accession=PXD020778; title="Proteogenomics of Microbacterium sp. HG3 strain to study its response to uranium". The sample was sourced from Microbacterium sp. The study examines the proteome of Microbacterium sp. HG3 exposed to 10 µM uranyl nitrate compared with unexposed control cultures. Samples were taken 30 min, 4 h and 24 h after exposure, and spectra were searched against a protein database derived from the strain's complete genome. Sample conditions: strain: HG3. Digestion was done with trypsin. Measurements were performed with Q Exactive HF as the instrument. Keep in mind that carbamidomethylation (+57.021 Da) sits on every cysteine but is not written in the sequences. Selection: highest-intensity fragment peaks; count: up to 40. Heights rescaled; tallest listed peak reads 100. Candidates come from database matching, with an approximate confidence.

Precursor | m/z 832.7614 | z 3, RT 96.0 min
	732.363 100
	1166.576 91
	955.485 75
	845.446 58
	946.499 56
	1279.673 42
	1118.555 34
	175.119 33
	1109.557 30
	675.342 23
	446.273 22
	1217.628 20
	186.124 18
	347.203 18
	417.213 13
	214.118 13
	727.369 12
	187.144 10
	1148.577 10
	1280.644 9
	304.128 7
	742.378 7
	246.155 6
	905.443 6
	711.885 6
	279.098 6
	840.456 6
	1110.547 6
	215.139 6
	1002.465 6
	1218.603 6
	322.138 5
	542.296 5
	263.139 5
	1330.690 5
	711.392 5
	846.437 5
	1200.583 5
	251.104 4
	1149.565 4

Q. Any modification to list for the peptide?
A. None to report.

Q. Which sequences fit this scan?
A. {"NVKAENALDYVLGYTIGNDVTAR": "secure, 99%"}

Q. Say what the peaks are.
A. 175.119 [y1]; 186.124 [a2]; 187.144 [internal TI-28]; 214.118 [b2]; 215.139 [internal TI]; 246.155 [y2]; 251.104 [internal DY-28]; 263.139 [b5-17^2+]; 279.098 [internal DY]; 304.128 [internal GYT-18]; 322.138 [internal GYT]; 347.203 [y3]; 446.273 [y4]; 542.296 [b5]; 675.342 [y6]; 727.369 [b7]; 732.363 [y7]; 840.456 [b8]; 845.446 [y8]; 946.499 [y9]; 955.485 [b9]; 1109.557 [y10]; 1118.555 [b10]; 1148.577 [y11-18]; 1149.565 [y11-17]; 1166.576 [y11]; 1200.583 [b11-17]; 1217.628 [b11]; 1279.673 [y12]; 1330.690 [b12]

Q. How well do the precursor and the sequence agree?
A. Expected m/z 832.7625; deviation -1.3 ppm.

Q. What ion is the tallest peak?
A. The peak at m/z 732.363 is assigned to y7, which represents the last 7 residues (GNDVTAR), charge 1+.

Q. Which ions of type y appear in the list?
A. y1, y2, y3, y4, y6, y7, y8, y9, y10, y11 and y12.

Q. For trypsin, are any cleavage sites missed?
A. 1, C-terminal to K3.